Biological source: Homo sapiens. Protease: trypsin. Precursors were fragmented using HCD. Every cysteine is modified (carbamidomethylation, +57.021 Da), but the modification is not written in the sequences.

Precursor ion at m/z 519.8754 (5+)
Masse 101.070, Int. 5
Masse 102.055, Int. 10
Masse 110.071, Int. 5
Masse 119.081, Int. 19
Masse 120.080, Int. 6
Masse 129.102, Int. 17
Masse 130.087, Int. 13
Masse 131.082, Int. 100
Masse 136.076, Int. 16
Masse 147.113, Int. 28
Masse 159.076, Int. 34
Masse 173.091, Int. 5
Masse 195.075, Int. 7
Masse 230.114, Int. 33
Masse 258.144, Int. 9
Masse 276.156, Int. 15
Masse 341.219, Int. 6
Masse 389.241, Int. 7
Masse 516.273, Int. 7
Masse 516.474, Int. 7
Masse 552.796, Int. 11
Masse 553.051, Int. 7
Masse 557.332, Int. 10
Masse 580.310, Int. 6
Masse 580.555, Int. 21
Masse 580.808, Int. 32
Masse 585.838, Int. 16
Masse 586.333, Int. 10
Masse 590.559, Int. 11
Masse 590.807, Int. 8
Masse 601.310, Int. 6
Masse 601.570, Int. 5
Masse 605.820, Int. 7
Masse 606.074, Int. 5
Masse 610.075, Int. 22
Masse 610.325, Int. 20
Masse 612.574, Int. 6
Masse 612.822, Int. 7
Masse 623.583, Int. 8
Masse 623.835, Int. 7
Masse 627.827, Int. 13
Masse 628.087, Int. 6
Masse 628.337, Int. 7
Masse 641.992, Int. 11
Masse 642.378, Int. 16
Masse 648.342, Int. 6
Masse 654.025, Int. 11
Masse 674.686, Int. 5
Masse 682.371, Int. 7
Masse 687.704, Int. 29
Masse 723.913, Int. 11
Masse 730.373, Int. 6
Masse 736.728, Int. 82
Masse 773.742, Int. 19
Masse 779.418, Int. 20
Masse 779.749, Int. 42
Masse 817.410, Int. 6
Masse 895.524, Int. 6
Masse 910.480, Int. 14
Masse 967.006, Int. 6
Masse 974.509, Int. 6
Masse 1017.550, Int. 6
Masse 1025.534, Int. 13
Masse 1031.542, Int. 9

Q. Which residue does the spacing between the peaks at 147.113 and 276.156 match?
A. The residue matching the gap of 129.043 is glutamate (E), residue mass 129.043.

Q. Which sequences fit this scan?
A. SATQFTGRYHYLGGRFVPPALEK [99%]

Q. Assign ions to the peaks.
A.
- 101.070: Q immonium
- 102.055: E immonium
- 110.071: H immonium
- 120.080: F immonium
- 129.102: y1-H2O
- 130.087: y1-NH3
- 131.082: a2
- 136.076: Y immonium
- 147.113: y1
- 159.076: b2
- 173.091: AT internal
- 230.114: TQ internal
- 258.144: y2-H2O
- 276.156: y2
- 389.241: y3
- 516.273: parent-H2O^5+
- 516.474: parent-NH3^5+
- 557.332: y5
- 585.838: y11^2+
- 642.378: y12^2+
- 654.025: y17^3+
- 687.704: y18^3+
- 723.913: y13^2+
- 736.728: y19^3+
- 779.418: y20^3+
- 779.749: y20^3+ 13C

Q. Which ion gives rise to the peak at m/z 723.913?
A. Peak m/z 723.913 -> y13^2+: the last 13 residues (YLGGRFVPPALEK), charge 2+.

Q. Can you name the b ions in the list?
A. b2.